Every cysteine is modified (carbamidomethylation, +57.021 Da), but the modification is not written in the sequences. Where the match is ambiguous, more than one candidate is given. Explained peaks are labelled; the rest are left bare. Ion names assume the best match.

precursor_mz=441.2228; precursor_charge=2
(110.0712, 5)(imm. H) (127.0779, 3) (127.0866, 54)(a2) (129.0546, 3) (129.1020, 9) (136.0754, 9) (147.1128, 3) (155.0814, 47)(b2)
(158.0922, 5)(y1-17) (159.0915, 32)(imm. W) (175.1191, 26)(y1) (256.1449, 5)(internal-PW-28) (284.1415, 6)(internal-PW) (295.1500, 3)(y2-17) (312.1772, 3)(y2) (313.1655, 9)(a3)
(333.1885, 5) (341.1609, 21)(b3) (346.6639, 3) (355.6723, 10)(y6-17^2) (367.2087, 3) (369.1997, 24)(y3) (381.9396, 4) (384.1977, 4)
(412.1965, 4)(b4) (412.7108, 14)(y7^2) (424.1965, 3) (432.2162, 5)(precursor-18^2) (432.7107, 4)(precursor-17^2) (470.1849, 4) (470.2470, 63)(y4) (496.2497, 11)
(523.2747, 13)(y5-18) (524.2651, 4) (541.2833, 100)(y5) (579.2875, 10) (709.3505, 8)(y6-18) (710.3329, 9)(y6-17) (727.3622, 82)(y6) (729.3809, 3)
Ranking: {"GPWATGHR": 0.99}
Mods: none
Molecular formula: C39H56N14O10
Theoretical neutral mass: 880.4304 Da
Share of listed intensity explained: 87%
Observed mass: 880.431 Da

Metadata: The sample is from Homo sapiens. Digestion enzyme: trypsin. Peptide fragmentation: HCD.